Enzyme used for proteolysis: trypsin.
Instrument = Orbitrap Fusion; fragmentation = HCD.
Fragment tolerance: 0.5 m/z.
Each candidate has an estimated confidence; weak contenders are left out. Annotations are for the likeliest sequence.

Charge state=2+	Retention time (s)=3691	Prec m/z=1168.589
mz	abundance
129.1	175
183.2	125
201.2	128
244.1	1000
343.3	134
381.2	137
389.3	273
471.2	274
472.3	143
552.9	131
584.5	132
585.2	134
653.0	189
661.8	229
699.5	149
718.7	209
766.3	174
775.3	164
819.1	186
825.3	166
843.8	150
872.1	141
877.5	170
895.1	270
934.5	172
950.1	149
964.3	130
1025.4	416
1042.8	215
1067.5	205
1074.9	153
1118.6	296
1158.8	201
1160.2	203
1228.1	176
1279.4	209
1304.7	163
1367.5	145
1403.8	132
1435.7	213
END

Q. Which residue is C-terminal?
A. K = lysine.

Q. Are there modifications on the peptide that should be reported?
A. No reportable modification.

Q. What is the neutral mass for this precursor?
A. First m/z − 1.00728, then × 2: 2335.163 Da.

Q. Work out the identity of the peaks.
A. 244.1: y2+ +PK, 343.3: y3+ +V, 471.2: y4+ +Q, 584.5: y5+ +I, 699.5: y6+ +D, 766.3: y14++, 895.1: y16++ +KE, 1025.4: y18++ +PY, 934.5: b8+, 661.8: b12++, 1435.7: b13+ +I, 129.1: y1-H2O+, 1067.5: y10-H2O+, 1118.6: b10-H2O+, 1304.7: b12-H2O+

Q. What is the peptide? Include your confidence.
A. VSTPYKEETTDAICVDIQVPK
Probability: 99%
Could also be: none in contention